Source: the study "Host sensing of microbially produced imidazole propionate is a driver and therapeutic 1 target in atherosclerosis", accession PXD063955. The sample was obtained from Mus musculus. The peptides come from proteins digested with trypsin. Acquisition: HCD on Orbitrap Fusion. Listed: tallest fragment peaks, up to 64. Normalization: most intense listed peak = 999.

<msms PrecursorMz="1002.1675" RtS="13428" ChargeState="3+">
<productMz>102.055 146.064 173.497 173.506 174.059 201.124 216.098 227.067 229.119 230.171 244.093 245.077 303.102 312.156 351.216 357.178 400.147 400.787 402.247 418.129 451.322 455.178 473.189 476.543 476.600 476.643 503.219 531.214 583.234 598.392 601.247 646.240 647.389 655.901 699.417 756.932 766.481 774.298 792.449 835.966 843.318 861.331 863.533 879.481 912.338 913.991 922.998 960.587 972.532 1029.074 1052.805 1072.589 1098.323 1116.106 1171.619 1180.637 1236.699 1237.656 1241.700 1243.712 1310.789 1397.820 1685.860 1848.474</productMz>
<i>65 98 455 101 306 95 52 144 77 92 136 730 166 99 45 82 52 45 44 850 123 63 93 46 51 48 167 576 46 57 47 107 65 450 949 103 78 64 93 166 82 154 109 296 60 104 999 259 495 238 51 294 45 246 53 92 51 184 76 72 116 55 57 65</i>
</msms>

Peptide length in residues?
Number of residues: 25.

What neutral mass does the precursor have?
The value is 3003.481 Da, the product of (m/z − 1.00728) and 3.

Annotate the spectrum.
y1 (451.322), y2 (598.392), y4 (766.481), y5 (863.533), y6 (960.587), y9 (1310.789), y9^2 (655.901), y10 (1397.820), y10^2 (699.417), y11^2 (756.932), y12^2 (792.449), y13^2 (835.966), y14^2 (879.481), y15^2 (922.998), y16^2 (972.532), y17^2 (1029.074), y18^2 (1072.589), y19^2 (1116.106), y21^2 (1237.656), b1 (174.059), b2 (303.102), b3 (418.129), b4 (531.214), b5 (646.240), b6 (774.298), b7 (861.331), y9-17^2 (647.389), y15-18^2 (913.991), y20-17^2 (1171.619), b7-18 (843.318), a1 (146.064), a4 (503.219), int SL (201.124), int QS (216.098), int ED-18 (227.067), int DI (229.119), int DQ (244.093), int ED (245.077), int PPR (351.216), int IDQ (357.178), int EDID (473.189), imm E (102.055)

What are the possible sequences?
(+42.01)-MEDIDQSSLVSSSADSPPRPPPAFK(+304.21)
How sure: very high